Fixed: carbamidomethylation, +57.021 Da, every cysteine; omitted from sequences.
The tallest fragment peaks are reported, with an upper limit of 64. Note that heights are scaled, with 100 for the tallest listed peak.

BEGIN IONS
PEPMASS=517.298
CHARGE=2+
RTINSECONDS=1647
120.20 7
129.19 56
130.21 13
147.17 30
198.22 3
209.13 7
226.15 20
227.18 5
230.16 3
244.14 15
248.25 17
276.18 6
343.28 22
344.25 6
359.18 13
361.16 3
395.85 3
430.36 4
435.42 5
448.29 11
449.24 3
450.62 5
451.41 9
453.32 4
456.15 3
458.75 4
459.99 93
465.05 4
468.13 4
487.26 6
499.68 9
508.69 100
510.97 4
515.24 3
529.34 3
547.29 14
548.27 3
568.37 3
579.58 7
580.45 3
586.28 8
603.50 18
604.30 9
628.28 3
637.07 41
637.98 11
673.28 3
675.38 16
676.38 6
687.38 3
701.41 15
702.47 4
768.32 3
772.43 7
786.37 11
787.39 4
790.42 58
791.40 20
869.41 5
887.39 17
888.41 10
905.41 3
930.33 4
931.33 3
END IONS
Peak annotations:
- 147.17: y1
- 248.25: y2
- 361.16: y3
- 448.29: y4
- 547.29: y5
- 675.38: y6
- 790.42: y7
- 395.85: y7(2+)
- 459.99: y8(2+)
- 244.14: b2
- 359.18: b3
- 487.26: b4
- 586.28: b5
- 673.28: b6
- 786.37: b7
- 887.39: b8
- 129.19: y1-H2O
- 230.16: y2-H2O
- 343.28: y3-H2O
- 529.34: y5-H2O
- 772.43: y7-H2O
- 226.15: b2-H2O
- 568.37: b5-H2O
- 768.32: b7-H2O
- 869.41: b8-H2O
- 508.69: precursor-H2O(2+)
- 449.24: y4 13C
- 548.27: y5 13C
- 676.38: y6 13C
- 787.39: b7 13C
- 791.40: y7 13C
- 888.41: b8 13C
Match: DKDKVSLTK, near certain, 99%
Calculated mass: 1032.5815 Da
Backbone bonds with an ion: 8 of 8
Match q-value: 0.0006
Source protein: Ankyrin repeat domain-containing protein 11 (Ankrd11, E9Q4F7)
Protein positions: 30-38

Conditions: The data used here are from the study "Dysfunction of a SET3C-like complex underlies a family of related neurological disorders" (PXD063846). Origin (species): Mus musculus. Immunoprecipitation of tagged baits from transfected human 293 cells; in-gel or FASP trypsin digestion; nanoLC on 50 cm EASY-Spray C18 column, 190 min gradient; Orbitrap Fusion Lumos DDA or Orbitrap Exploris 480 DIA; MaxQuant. Sample details: material: cells; treatment: bait: wild-type EGFP-ANKRD11. Enzymatic digestion was performed using trypsin. Peptide fragmentation: HCD. Fragment masses are of low resolution, good to about 0.5 m/z.